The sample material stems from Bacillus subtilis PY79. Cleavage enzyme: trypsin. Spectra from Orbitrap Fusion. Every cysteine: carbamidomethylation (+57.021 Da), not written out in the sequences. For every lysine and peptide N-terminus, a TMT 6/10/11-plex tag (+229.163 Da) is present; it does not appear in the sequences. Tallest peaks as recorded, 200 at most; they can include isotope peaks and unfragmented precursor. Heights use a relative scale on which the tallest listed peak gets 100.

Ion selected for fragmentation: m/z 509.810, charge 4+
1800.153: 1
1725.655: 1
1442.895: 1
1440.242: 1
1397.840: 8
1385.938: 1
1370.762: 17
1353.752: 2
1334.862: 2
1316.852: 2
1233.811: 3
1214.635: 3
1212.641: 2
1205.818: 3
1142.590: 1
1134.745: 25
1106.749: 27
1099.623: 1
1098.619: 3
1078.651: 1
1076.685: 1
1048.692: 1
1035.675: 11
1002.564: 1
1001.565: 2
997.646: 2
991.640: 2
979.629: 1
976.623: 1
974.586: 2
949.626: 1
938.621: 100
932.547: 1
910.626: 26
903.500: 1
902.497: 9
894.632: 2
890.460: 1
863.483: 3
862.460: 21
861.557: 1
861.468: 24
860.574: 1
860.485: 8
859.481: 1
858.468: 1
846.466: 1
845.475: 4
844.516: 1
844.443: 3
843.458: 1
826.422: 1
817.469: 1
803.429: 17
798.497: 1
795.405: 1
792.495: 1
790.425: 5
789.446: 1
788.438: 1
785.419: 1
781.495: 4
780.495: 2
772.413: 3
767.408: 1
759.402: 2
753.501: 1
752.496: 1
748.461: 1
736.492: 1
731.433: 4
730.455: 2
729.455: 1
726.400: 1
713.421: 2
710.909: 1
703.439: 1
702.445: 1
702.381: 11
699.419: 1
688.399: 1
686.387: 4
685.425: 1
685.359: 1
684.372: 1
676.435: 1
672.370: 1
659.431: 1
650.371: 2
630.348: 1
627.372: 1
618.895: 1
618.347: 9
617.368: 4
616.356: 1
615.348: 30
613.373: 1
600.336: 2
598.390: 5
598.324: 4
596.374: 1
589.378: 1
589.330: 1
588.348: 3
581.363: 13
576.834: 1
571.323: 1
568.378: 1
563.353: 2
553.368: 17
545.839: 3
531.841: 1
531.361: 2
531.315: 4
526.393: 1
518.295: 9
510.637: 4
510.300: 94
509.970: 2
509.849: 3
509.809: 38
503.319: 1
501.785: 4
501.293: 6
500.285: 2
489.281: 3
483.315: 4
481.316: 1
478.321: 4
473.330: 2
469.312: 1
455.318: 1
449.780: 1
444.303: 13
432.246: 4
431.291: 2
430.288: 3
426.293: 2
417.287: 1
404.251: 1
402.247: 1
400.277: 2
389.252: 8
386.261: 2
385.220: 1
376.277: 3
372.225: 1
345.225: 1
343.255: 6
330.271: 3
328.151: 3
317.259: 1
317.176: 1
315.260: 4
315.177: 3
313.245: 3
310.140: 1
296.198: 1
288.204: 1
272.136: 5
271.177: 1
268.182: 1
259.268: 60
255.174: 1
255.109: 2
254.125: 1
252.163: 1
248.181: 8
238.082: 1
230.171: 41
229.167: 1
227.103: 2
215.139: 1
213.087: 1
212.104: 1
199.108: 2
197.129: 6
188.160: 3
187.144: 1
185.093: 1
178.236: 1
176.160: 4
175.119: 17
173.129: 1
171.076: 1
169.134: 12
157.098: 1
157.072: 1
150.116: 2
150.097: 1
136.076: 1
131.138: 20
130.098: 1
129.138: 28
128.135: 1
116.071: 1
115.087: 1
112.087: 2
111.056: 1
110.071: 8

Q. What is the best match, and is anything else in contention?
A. ITHKPVVTSPETIR
Confidence in the match: 99%

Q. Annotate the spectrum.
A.
110.071 Imm-H
112.087 Imm-R-NH3
128.135 reporter
129.138 reporter
131.138 reporter
157.098 int. SP-CO
169.134 int. PV-CO
175.119 y1
185.093 int. SP
187.144 int. TI-CO
197.129 int. PV
199.108 int. PE-CO
215.139 int. TI
227.103 int. PE
230.171 whole tag
271.177 y2-NH3
288.204 y2
296.198 int. PVV
310.140 int. PET-H2O
315.260 a1
328.151 int. PET
343.255 b1
372.225 y3-NH3
389.252 y3
426.293 b2-H2O
444.303 b2
455.318 int. KP
500.285 y4-H2O
518.295 y4
553.368 a3
563.353 b3-H2O
581.363 b3
596.374 int. THK
598.324 y5-NH3
615.348 y5
616.356 y5 M+1
684.372 y6-H2O
685.359 y6-NH3
702.381 y6
702.445 b9-H2O²⁺
785.419 y7-H2O
803.429 y7
902.497 y8
903.500 y8 M+1
910.626 a4
938.621 b4
1001.565 y9
1002.564 y9 M+1
1035.675 b5
1098.619 y10
1099.623 y10 M+1
1106.749 a6
1134.745 b6
1205.818 a7
1233.811 b7
1316.852 b8-H2O
1334.862 b8